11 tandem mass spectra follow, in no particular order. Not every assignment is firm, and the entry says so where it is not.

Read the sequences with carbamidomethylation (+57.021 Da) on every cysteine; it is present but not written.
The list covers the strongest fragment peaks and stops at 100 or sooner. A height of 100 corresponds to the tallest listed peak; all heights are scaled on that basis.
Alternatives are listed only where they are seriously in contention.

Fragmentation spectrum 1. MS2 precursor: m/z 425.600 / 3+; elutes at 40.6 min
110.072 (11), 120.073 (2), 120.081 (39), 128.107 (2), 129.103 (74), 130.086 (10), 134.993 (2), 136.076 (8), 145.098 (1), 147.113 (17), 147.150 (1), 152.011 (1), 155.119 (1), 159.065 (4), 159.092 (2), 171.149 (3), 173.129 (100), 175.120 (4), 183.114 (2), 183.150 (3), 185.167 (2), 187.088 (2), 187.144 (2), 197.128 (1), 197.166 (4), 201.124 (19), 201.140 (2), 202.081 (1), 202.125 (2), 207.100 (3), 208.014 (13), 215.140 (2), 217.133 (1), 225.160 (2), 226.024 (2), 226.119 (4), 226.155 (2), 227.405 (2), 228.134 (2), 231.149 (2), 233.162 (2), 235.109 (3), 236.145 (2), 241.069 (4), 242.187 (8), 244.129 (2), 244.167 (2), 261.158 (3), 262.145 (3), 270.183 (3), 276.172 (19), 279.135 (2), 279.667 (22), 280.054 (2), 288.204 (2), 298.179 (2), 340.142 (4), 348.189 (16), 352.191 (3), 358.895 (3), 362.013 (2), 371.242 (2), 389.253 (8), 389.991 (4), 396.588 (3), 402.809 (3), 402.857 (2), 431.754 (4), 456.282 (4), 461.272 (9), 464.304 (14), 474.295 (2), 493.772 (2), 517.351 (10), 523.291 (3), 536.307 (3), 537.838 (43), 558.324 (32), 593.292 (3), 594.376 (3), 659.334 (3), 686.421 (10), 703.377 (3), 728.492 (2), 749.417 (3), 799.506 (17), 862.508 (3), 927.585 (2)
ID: SLFKLKPLSNK - 0.99
Explained intensity: 74% | Backbone bonds with an ion: 10 of 10
Fragment annotation: 120.08: imm. F; 129.10: y1-H2O+; 130.09: y1-NH3+; 147.11: y1+; 173.13: a2+; 183.11: b2-H2O+; 201.12: b2+; 202.08: int. SN; 202.13: b2+ 13C; 226.16: int. KP; 242.19: int. KL; 244.13: y2-NH3+; 261.16: y2+; 276.17: int. FK; 279.67: y5++; 298.18: int. PLS; 348.19: b3+; 358.90: y9+++; 389.25: int. LFK; 396.59: y10+++; 461.27: y4+; 464.30: b8++; 517.35: int. FKLK; 537.84: y9++; 558.32: y5+; 594.38: y10++; 686.42: y6+; 799.51: y7+

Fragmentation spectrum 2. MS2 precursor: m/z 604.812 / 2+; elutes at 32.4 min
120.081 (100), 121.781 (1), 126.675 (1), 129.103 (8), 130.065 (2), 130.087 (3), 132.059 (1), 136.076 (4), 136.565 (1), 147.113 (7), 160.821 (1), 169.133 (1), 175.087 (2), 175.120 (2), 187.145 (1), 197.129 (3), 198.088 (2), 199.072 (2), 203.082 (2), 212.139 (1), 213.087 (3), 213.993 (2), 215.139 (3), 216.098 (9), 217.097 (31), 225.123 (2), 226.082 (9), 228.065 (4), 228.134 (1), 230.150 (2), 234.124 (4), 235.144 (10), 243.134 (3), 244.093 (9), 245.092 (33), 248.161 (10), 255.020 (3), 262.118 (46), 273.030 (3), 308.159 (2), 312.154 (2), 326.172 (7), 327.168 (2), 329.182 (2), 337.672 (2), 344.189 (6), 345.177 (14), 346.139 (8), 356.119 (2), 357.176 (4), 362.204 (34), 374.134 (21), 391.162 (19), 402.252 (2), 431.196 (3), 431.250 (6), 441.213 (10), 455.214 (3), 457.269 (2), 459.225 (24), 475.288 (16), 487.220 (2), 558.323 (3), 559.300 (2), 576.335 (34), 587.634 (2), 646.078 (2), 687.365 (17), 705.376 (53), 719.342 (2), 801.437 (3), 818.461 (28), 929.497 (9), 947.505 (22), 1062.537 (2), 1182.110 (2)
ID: FNELETINTK - 0.99
Explained intensity: 77% | Backbone bonds with an ion: 8 of 9
Fragment annotation: 120.08: imm. F; 129.10: y1-H2O+; 130.09: y1-NH3+; 147.11: y1+; 187.15: int. TI-CO; 197.13: int. TI-H2O; 198.09: int. NT-H2O; 215.14: int. TI; 216.10: int. NT; 225.12: int. EL-H2O; 226.08: int. NE-H2O; 228.13: int. IN; 230.15: y2-H2O+; 234.12: a2+; 243.13: int. EL; 244.09: int. NE; 245.09: b2-NH3+; 248.16: y2+; 262.12: b2+; 329.18: int. TIN; 344.19: y3-H2O+; 345.18: y3-NH3+; 357.18: int. NEL; 362.20: y3+; 374.13: b3-NH3+; 391.16: b3+; 457.27: int. LETI; 475.29: y4+; 487.22: b4-NH3+; 558.32: y5-H2O+; 576.34: y5+; 687.37: y6-H2O+; 705.38: y6+; 801.44: y7-NH3+; 818.46: y7+; 929.50: y8-H2O+; 947.51: y8+

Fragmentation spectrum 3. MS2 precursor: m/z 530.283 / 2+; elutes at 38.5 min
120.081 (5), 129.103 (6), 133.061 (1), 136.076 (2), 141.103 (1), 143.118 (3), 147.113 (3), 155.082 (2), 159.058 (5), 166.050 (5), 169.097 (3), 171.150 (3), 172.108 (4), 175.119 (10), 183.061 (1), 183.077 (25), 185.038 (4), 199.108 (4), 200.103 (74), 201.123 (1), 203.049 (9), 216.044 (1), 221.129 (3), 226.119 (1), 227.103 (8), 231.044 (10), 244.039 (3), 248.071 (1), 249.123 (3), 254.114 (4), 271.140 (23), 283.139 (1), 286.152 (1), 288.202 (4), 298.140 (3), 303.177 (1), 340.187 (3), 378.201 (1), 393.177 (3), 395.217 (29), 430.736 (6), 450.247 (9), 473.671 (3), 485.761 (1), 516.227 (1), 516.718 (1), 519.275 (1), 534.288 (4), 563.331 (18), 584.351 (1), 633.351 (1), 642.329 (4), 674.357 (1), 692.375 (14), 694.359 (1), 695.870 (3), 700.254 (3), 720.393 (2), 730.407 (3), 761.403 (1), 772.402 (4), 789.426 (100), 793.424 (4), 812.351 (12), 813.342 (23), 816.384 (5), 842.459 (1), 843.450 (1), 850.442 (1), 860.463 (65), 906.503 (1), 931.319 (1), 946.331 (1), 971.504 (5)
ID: AQAPEIFQR - 0.99
Explained intensity: 73% | Backbone bonds with an ion: 7 of 8
Fragment annotation: 120.08: imm. F; 141.10: int. AP-CO; 169.10: int. AP; 172.11: a2+; 175.12: y1+; 183.08: b2-NH3+; 199.11: int. PE-CO; 200.10: b2+; 227.10: int. PE; 254.11: b3-NH3+; 271.14: b3+; 286.15: y2-NH3+; 298.14: int. APE; 303.18: y2+; 340.19: int. PEI; 395.22: y6++; 430.74: y7++; 450.25: y3+; 485.76: y8-H2O++; 563.33: y4+; 674.36: y5-H2O+; 692.38: y5+; 772.40: y6-NH3+; 789.43: y6+; 842.46: y7-H2O+; 860.46: y7+; 971.50: y8-NH3+

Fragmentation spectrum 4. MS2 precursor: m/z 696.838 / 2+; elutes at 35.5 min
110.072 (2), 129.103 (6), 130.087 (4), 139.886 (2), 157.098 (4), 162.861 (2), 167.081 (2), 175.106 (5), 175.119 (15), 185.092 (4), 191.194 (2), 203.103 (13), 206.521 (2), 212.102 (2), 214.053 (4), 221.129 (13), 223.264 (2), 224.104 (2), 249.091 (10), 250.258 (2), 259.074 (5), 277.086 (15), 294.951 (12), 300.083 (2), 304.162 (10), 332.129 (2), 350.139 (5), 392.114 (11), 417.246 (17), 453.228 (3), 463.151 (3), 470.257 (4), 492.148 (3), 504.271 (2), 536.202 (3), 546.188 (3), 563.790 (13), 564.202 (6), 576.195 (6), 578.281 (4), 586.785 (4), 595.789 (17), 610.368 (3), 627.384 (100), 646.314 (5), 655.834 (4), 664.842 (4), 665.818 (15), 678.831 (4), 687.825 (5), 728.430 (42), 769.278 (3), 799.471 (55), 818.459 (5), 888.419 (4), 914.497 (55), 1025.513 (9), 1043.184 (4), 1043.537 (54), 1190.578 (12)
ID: TTM[+15.9949]EDATPILER - 0.99
Explained intensity: 78% | Backbone bonds with an ion: 10 of 11
Fragment annotation: 175.11: a2+; 175.12: y1+; 185.09: b2-H2O+; 203.10: b2+; 249.09: int. TM[+15.9949]; 259.07: int. M[+15.9949]E-H2O; 277.09: int. M[+15.9949]E; 304.16: y2+; 332.13: b3-H2O+; 350.14: b3+; 392.11: int. M[+15.9949]ED; 417.25: y3+; 463.15: int. M[+15.9949]EDA; 563.79: y10-CH4SO++; 576.20: b5-H2O+; 586.79: y10-H2O++; 595.79: y10++; 627.38: y5+; 646.31: y11++; 664.84: precursor-CH4SO++; 728.43: y6+; 799.47: y7+; 914.50: y8+; 1025.51: b10-CH4SO+; 1043.54: y9+; 1190.58: y10+

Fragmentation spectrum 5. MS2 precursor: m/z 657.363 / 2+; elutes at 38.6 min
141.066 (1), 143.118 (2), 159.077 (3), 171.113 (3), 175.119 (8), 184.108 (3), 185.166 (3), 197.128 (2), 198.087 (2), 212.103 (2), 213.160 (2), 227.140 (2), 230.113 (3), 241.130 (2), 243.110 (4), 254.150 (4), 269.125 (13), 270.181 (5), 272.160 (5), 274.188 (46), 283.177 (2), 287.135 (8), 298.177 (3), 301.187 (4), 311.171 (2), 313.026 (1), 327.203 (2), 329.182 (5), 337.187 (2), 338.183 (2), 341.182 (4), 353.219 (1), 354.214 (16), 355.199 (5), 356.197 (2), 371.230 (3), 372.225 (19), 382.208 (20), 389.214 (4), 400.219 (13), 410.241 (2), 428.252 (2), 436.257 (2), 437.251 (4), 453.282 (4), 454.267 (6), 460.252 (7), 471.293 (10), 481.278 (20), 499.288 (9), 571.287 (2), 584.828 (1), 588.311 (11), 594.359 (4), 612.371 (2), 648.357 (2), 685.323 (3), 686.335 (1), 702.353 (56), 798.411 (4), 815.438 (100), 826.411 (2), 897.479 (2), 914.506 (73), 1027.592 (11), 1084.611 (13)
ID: AGTGLVINQADVR - 0.99
Explained intensity: 86% | Backbone bonds with an ion: 10 of 12
Fragment annotation: 141.07: int. GT-H2O; 143.12: int. GL-CO; 159.08: int. GT; 171.11: int. GL; 175.12: y1+; 185.17: int. LV-CO; 212.10: b3-H2O+; 213.16: int. LV; 230.11: b3+; 243.11: int. NQ; 254.15: int. TGL-H2O; 269.13: b4-H2O+; 270.18: int. GLV; 272.16: int. TGL; 274.19: y2+; 287.14: b4+; 327.20: int. VIN; 329.18: int. GTGL; 371.23: int. TGLV; 372.23: a5+; 382.21: b5-H2O+; 389.21: y3+; 400.22: b5+; 460.25: y4+; 471.29: a6+; 481.28: b6-H2O+; 499.29: b6+; 571.29: y5-NH3+; 588.31: y5+; 594.36: b7-H2O+; 612.37: b7+; 648.36: precursor-H2O++; 685.32: y6-NH3+; 702.35: y6+; 798.41: y7-NH3+; 815.44: y7+; 897.48: y8-NH3+; 914.51: y8+; 1027.59: y9+; 1084.61: y10+

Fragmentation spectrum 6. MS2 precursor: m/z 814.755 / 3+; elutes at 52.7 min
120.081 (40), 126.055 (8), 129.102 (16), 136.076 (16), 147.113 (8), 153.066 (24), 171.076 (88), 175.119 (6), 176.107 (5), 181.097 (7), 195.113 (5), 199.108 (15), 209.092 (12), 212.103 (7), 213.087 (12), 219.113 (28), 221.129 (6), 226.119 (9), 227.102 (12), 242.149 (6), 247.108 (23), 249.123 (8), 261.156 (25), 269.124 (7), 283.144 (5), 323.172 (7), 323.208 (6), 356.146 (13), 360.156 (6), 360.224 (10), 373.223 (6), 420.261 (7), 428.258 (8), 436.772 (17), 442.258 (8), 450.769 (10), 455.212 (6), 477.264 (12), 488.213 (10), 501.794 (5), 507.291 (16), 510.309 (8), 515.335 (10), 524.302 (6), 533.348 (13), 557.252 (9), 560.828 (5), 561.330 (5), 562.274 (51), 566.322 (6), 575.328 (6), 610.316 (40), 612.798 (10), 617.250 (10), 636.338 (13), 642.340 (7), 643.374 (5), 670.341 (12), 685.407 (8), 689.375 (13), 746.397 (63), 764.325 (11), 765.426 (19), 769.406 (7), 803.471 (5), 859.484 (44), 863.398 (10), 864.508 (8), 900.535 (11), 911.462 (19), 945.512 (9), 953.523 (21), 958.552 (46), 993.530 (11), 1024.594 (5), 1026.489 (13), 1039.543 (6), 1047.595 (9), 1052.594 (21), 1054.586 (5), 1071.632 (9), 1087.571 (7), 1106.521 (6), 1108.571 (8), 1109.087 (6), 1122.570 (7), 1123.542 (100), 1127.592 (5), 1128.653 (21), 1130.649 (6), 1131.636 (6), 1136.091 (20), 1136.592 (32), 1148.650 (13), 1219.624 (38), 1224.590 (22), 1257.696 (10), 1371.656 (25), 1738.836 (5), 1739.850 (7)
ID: [+42.0106]-EPPPKLPNGVFTPDFQEFVNK - 0.45; alternatively EPPPK[+42.0106]LPNGVFTPDFQEFVNK - 0.40
Fragment annotation (first sequence): 120.08: imm. F; 129.10: y1-H2O+; 147.11: y1+; 261.16: y2+; 269.12: int. PNG; 323.21: int. PPK; 360.16: int. PDF; 360.22: y3+; 420.26: int. PPPK; 488.21: int. PDFQ; 507.29: y4+; 533.35: int. PPPKL; 562.27: y9++; 612.80: y10++; 636.34: y5+; 764.33: int. PDFQEF; 911.46: y7+; 1026.49: y8+; 1087.57: y19++; 1106.52: y9-NH3+; 1123.54: y9+; 1136.09: y20++; 1136.59: y20++ 13C; 1224.59: y10+; 1371.66: y11+; 1738.84: y15+; 1739.85: y15+ 13C

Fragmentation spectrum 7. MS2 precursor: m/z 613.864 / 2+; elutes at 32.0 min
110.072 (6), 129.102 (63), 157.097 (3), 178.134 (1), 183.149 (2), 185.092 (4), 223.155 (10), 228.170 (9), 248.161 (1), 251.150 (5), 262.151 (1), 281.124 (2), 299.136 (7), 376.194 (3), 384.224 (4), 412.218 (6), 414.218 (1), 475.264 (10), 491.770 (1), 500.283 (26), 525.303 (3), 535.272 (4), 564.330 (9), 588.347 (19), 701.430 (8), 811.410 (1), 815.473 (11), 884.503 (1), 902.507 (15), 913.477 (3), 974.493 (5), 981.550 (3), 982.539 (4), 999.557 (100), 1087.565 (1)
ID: VKPSNILVNSR - 0.99
Explained intensity: 69% | Backbone bonds with an ion: 9 of 10
Fragment annotation: 157.10: int. PS-CO; 185.09: int. PS; 228.17: b2+; 262.15: y2+; 281.12: int. PSN-H2O; 299.14: int. PSN; 376.19: y3+; 412.22: int. PSNI; 475.26: y4+; 491.77: y9-NH3++; 500.28: y9++; 525.30: int. PSNIL; 564.33: y10++; 588.35: y5+; 701.43: y6+; 815.47: y7+; 902.51: y8+; 981.55: y9-H2O+; 982.54: y9-NH3+; 999.56: y9+

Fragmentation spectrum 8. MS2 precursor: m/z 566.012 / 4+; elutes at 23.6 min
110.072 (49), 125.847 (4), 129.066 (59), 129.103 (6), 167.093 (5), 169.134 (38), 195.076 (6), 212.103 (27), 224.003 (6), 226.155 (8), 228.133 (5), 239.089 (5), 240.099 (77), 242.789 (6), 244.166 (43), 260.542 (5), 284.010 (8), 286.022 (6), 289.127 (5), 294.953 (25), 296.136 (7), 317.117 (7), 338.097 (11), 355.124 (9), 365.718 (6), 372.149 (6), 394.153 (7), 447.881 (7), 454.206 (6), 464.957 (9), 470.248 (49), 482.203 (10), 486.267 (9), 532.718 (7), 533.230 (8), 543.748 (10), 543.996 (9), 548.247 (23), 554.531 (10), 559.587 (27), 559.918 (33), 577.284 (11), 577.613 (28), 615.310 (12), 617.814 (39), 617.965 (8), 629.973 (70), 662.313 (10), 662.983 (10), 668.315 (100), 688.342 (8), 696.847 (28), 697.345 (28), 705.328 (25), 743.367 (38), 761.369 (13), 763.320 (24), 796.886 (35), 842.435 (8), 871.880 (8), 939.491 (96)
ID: EQDGTHAEGTTGHPVQENQPK isolated at M+1 - 0.90
Explained intensity: 62% | Backbone bonds with an ion: 13 of 20
Fragment annotation: 110.07: imm. H; 129.10: y1-H2O+; 226.16: y2-H2O+; 228.13: int. VQ; 240.10: b2-H2O+; 244.17: y2+; 296.14: int. GTH; 355.12: b3-H2O+; 372.15: int. QEN; 470.25: y8++; 486.27: y4+; 577.28: y16+++; 577.61: y16+++ 13C; 615.31: y5+; 617.81: y11++; 629.97: y18+++; 668.32: y19+++; 688.34: y13-NH3++; 696.85: y13++; 697.35: y13++ 13C; 743.37: y6+; 761.37: y14++; 796.89: y15++; 842.44: y7+; 939.49: y8+

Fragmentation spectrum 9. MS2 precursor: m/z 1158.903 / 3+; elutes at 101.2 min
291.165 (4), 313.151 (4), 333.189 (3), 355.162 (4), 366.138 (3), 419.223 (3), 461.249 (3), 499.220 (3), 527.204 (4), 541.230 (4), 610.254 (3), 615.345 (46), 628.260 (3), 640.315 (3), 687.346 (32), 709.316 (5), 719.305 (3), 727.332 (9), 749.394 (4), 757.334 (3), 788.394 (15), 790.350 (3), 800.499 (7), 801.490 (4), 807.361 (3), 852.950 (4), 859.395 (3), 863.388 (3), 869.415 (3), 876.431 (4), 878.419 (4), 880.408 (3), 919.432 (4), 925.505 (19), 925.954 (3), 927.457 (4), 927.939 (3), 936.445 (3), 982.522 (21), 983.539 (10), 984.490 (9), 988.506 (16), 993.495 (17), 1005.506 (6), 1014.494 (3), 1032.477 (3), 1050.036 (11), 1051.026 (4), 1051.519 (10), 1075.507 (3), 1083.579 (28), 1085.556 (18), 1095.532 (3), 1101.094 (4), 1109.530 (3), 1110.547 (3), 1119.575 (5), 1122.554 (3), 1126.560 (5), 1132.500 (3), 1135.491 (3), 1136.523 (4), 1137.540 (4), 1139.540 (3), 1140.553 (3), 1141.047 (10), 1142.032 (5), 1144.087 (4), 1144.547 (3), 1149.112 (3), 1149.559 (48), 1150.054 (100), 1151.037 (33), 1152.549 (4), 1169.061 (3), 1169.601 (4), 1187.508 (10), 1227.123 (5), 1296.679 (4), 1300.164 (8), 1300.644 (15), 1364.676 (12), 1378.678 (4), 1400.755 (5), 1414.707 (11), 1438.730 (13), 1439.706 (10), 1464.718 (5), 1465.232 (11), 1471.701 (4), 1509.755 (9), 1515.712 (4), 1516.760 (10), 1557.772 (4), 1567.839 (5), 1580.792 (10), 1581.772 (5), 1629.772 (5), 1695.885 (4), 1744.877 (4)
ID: [+43.0058]-NTGVETTTPSKQSNNKYAASSYLSLTPEQWK isolated at M+1 - 0.85; alternatively [+43.0058]-N[+0.9840]TGVETTTPSKQSNNKYAASSYLSLTPEQWK - 0.05
Explained intensity: 40% | Backbone bonds with an ion: 10 of 30
Fragment annotation (first sequence): 333.19: y2+; 355.16: int. PEQ; 461.25: y3+; 527.20: b5-NH3+; 628.26: b6-NH3+; 687.35: y5+; 788.39: y6+; 984.49: y17-H2O++; 988.51: y8+; 993.50: y17++; 1083.58: y9-H2O+; 1149.56: y20-NH3++; 1150.05: y20-NH3++ 13C; 1152.55: precursor-H2O+++; 1364.68: y24++; 1438.73: y12+; 1509.76: y13+; 1580.79: y14+

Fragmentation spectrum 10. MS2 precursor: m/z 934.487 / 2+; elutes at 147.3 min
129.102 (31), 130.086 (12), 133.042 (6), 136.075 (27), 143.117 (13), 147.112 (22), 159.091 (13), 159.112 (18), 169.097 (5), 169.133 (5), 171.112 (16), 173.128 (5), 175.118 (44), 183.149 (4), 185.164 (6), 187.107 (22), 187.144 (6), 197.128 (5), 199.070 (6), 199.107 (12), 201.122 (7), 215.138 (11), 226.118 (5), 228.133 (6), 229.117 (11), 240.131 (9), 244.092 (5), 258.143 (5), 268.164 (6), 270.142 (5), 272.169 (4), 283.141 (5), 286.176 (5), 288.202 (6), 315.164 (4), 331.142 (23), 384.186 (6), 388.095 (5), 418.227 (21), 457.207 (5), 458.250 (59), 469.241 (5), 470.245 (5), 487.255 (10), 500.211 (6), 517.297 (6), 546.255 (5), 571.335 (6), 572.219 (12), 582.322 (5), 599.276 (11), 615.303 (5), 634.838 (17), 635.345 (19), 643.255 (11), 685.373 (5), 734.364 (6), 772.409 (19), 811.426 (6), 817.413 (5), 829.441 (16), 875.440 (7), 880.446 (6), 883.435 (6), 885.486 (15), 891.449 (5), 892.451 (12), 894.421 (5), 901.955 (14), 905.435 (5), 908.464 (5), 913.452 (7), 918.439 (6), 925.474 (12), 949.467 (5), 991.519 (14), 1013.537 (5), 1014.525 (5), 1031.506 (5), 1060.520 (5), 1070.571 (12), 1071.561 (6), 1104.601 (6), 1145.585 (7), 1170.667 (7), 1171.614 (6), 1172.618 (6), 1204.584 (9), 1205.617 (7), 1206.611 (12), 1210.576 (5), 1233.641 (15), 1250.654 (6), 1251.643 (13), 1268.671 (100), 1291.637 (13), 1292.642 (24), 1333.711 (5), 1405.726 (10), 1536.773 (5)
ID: NVGDTLPTGQLSNIPWR - 0.99
Explained intensity: 33% | Backbone bonds with an ion: 9 of 16
Fragment annotation: 159.09: imm. W; 175.12: y1+; 315.16: int. LSN; 384.19: int. PTGQ; 458.25: y3+; 571.34: y4+; 634.84: y11++; 635.35: y11++ 13C; 685.37: y5+; 772.41: y6+; 885.49: y7+; 925.47: precursor-H2O++; 1070.57: y9+; 1171.61: y10+; 1172.62: y10+ 13C; 1250.65: y11-H2O+; 1251.64: y11-NH3+; 1268.67: y11+

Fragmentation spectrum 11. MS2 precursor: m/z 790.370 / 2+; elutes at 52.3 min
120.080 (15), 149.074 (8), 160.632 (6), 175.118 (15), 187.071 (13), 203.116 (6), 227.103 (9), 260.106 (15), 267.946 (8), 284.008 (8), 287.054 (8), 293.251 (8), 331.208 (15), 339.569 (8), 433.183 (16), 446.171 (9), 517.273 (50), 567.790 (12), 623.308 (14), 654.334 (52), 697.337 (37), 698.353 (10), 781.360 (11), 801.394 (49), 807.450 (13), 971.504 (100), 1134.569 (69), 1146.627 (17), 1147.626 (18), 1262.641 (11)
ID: GEMQYGLFHGEGVR - 0.99
Explained intensity: 78% | Backbone bonds with an ion: 9 of 13
Fragment annotation: 120.08: imm. F; 175.12: y1+; 187.07: b2+; 260.11: int. MQ; 331.21: y3+; 446.17: b4+; 517.27: y5+; 567.79: y10++; 623.31: y11-NH3++; 654.33: y6+; 697.34: y12++; 781.36: precursor-H2O++; 801.39: y7+; 971.50: y9+; 1134.57: y10+; 1262.64: y11+

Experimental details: Source species: Homo sapiens. Peptide fragmentation: HCD.